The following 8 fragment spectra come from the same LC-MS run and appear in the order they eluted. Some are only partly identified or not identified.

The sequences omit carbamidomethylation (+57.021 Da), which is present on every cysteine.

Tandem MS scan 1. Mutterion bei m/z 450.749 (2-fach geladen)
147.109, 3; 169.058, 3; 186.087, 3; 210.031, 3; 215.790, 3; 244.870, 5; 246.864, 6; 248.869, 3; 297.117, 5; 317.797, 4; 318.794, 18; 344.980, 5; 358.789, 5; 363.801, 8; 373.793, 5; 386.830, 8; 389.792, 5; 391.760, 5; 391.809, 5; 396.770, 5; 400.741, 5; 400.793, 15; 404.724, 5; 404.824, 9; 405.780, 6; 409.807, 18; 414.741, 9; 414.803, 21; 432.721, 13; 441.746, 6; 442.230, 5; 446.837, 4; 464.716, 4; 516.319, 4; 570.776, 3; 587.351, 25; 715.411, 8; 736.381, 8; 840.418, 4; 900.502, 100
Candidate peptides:
  ANQAQIQK: 65%
  anything else: 35%
Fragment annotation:
- 169.058: b2-NH3
- 186.087: b2
- 297.117: b3-NH3
- 441.746: precursor-H2O^2
- 442.230: precursor-NH3^2
- 516.319: y4
- 587.351: y5
- 715.411: y6
- 736.381: b7-H2O

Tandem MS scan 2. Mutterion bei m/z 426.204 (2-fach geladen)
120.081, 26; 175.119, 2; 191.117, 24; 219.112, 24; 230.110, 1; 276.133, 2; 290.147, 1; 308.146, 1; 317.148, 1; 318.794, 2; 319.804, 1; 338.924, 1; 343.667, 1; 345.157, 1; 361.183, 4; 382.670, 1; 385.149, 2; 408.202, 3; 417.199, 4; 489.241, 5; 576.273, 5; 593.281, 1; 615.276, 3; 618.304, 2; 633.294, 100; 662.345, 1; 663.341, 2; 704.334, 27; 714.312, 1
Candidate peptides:
  FAGSQADR: 99%
Modified residues: none | Elemental formula: C35H54N12O13
Fragment annotation:
- 120.081: immonium F
- 175.119: y1
- 191.117: a2
- 219.112: b2
- 276.133: b3
- 290.147: y2
- 308.146: y6-H2O^2
- 317.148: y6^2
- 343.667: y7-H2O^2
- 345.157: b4-H2O
- 361.183: y3
- 417.199: precursor-H2O^2
- 489.241: y4
- 576.273: y5
- 633.294: y6
- 704.334: y7

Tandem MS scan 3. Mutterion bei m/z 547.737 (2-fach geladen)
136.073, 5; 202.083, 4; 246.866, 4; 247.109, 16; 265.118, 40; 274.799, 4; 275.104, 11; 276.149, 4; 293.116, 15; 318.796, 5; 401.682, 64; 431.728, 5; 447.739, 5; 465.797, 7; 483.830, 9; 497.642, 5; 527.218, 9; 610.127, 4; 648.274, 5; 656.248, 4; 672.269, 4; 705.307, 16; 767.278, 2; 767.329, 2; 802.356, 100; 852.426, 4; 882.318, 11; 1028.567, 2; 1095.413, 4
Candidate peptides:
  EYPGNEEEK: 90%
Modified residues: none | Elemental formula: C46H67N11O20
Fragment annotation:
- 136.073: immonium Y
- 265.118: a2
- 275.104: b2-H2O
- 293.116: b2
- 401.682: y7^2
- 648.274: y5
- 656.248: int. PGNEEE
- 672.269: b6-H2O
- 705.307: y6
- 802.356: y7

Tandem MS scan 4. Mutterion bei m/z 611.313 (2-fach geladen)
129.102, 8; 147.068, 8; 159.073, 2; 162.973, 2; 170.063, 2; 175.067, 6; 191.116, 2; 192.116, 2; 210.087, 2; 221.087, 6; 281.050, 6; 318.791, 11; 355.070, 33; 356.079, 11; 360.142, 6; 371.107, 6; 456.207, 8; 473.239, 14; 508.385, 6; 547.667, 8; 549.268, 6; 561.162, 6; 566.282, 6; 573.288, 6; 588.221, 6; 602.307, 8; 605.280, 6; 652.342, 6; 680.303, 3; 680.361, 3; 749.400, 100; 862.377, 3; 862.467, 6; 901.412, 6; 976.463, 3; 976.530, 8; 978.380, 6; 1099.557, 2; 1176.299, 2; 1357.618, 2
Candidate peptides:
  SSANIPSGAYVR: 70%
  anything else: 30%
Fragment annotation:
- 456.207: b5-NH3
- 473.239: b5
- 652.342: y6
- 749.400: y7
- 976.530: y9

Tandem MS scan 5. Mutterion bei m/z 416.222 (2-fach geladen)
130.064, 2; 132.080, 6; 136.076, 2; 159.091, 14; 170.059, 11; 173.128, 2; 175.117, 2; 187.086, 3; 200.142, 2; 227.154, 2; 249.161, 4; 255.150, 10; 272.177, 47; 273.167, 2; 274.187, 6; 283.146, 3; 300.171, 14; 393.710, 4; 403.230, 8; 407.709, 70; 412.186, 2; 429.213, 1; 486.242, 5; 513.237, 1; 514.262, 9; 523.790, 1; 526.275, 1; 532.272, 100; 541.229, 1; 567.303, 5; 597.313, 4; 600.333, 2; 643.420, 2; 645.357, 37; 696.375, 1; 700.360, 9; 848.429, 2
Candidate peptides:
  WLEQAGK: 55%
  anything else: 45%
Fragment annotation:
- 159.091: immonium W
- 272.177: a2
- 300.171: b2
- 403.230: y4
- 407.709: precursor-NH3^2
- 429.213: b3
- 514.262: y5-H2O
- 532.272: y5
- 645.357: y6

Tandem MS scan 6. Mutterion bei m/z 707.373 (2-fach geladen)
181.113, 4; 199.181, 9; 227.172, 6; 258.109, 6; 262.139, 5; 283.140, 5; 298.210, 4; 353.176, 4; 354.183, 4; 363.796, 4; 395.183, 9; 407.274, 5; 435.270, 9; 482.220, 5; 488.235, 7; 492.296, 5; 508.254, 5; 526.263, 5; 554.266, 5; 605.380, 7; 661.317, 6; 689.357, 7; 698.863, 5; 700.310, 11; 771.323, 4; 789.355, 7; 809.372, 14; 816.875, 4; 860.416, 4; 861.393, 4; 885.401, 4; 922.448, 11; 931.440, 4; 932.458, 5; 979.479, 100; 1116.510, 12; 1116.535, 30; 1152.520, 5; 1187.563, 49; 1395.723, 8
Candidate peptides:
  IIAHGINCFVNR: 90%
Modified residues: only the fixed ones | Elemental formula: C62H100N20O16S
Fragment annotation:
- 199.181: a2
- 227.172: b2
- 298.210: b3
- 407.274: a4
- 435.270: b4
- 492.296: b5
- 605.380: b6
- 698.863: precursor-NH3^2
- 809.372: y6
- 922.448: y7
- 979.479: y8
- 1116.535: y9
- 1187.563: y10

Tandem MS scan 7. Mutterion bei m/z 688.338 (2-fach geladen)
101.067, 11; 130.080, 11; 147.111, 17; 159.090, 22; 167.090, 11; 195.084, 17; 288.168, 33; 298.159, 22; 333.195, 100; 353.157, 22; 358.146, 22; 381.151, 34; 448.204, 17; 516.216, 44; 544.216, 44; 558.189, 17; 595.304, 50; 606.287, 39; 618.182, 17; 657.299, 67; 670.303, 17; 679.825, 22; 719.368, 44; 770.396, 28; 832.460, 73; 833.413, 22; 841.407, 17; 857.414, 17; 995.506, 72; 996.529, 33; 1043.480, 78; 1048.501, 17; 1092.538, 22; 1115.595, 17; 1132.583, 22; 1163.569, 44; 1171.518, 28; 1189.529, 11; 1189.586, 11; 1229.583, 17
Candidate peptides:
  GEGHYIIASDWK: 99%
Modified residues: none | Elemental formula: C63H90N16O19
Fragment annotation:
- 147.111: y1
- 159.090: immonium W
- 333.195: y2
- 353.157: a4
- 381.151: b4
- 544.216: b5
- 595.304: y10^2
- 606.287: y5
- 657.299: b6
- 679.825: precursor-NH3^2
- 719.368: y6
- 770.396: b7
- 832.460: y7
- 841.407: b8
- 995.506: y8
- 1043.480: b10
- 1132.583: y9
- 1189.586: y10
- 1229.583: b11

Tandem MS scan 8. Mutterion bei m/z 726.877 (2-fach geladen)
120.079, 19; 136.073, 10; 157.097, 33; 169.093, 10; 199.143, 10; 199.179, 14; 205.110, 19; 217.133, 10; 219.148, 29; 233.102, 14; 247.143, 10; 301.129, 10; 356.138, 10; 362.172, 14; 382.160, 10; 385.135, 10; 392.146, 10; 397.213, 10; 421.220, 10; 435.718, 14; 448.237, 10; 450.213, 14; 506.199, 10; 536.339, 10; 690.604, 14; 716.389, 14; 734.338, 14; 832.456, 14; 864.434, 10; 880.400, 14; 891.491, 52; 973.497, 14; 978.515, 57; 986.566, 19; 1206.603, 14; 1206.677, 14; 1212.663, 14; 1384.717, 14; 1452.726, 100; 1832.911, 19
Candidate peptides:
  VFDLSPEEYILK: 60%
  anything else: 40%
Fragment annotation:
- 120.079: immonium F
- 136.073: immonium Y
- 219.148: a2
- 247.143: b2
- 362.172: b3
- 536.339: y4
- 891.491: y7
- 978.515: y8
- 1206.603: y10

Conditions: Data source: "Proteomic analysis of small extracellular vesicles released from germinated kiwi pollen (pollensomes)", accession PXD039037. Taxonomy: Actinidia chinensis. Extracellular vesicles (pollensomes) were isolated from the medium of kiwi pollen germinated in vitro and profiled by proteomics. The aim was to characterise the vesicle proteome and its markers such as ALIX homolog. Conditions of this sample: material: extracellular vesicles from pollen; treatment: germinated pollen; medium: germination medium (10% sucrose, boric acid, calcium nitrate). Digestion protease: trypsin. The instrument in this experiment was TripleTOF 6600.